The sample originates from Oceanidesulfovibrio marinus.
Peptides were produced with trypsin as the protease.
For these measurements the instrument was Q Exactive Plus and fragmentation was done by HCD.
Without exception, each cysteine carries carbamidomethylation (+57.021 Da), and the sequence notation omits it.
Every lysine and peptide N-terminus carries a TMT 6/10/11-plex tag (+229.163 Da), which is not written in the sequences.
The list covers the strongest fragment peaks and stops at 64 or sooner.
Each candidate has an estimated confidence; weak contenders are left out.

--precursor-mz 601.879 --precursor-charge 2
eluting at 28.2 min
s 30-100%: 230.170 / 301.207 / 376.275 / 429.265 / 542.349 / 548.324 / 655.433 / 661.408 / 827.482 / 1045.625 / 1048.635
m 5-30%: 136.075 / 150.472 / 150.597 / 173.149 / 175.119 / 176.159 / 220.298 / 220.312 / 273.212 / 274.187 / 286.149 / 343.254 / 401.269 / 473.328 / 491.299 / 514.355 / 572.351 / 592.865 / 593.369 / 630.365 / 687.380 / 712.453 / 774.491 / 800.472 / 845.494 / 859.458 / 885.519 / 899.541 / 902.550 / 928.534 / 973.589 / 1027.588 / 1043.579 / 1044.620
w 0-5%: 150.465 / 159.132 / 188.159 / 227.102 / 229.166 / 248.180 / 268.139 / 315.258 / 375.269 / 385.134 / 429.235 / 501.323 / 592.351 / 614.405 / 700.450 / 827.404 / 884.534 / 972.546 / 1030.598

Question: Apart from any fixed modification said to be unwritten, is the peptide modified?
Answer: None to report.

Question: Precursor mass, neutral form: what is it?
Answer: Neutral mass = 2 × (m/z − 1.00728) = 1201.743 Da.

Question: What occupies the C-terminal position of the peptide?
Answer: The residue is lysine (K).

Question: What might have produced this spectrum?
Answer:
1. AQILGDK | 99%

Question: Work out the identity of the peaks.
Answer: cleaved tag at 230.17, a1 at 273.21, b1 at 301.21, y1 at 376.28, a2 at 401.27, b2 at 429.27, y2 at 491.30, a3 at 514.36, b3 at 542.35, y3 at 548.32, parent-17^2 at 593.37, b4 at 655.43, y4 at 661.41, b5 at 712.45, y5 at 774.49, b6 at 827.48, y6-18 at 884.53, y6-17 at 885.52, y6 at 902.55

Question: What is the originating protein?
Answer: DUF6844 domain-containing protein (E8L03_15725, A0ABX6NI89), residues 384 to 390 (shared; other genes: 1).

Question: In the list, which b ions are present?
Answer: b1, b2, b3, b4, b5 and b6.

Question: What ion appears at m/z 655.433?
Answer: The signal at m/z 655.433 is annotated b4: the first 4 residues (AQIL), charge 1+.

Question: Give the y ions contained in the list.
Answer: y1, y2, y3, y4, y5 and y6.